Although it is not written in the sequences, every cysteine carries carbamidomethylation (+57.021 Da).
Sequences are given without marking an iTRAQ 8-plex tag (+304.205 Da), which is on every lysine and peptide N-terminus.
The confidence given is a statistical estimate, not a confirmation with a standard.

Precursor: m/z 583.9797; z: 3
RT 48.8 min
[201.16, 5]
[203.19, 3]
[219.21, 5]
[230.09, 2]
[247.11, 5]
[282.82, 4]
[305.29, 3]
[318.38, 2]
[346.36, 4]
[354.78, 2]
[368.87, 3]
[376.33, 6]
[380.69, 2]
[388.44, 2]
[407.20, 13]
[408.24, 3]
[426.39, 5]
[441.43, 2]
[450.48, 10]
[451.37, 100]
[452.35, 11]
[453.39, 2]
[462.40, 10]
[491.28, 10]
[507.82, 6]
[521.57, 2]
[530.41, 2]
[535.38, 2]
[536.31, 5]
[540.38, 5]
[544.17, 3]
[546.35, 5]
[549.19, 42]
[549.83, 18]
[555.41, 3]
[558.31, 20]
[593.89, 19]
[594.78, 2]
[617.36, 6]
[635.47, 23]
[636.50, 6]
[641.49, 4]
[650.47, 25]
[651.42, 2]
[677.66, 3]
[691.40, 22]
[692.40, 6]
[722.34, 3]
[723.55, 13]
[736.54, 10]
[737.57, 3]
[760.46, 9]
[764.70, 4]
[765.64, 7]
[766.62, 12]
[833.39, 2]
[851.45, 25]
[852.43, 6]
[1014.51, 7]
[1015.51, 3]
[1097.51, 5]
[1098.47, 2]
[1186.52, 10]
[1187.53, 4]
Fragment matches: 282.82 -> y2^2+ | 318.38 -> y3^2+ | 368.87 -> y4^2+ | 376.33 -> b1 | 426.39 -> b5^2+ | 450.48 -> y5^2+ | 451.37 -> y1 | 452.35 -> y1 13C | 491.28 -> b2 | 507.82 -> b6^2+ | 530.41 -> y6^2+ | 549.19 -> b7-H2O^2+ | 558.31 -> b7^2+ | 593.89 -> b8^2+ | 635.47 -> y3 | 636.50 -> y3 13C | 650.47 -> b9^2+ | 691.40 -> b4 | 692.40 -> b4 13C | 736.54 -> y4 | 737.57 -> y4 13C | 833.39 -> b5-H2O | 851.45 -> b5 | 852.43 -> b5 13C | 1014.51 -> b6 | 1015.51 -> b6 13C | 1097.51 -> b7-H2O | 1098.47 -> b7-H2O 13C | 1186.52 -> b8 | 1187.53 -> b8 13C
Hits:
* ADAECYTALK	high, 99%
Molecular formula: C62[13C]14H124N18[15N]2O24S
Precursor neutral mass: 1748.917 Da
Residues whose order the peaks leave open: A3-E4

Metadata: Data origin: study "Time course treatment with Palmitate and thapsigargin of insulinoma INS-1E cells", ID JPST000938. Species: Rattus rattus. Conditions of this sample: material: INS-1E insulinoma cells; strain: INS-1E. Digest: trypsin. Acquired on LTQ Orbitrap Velos with CID. Expect fragment mass errors of up to 0.5 m/z.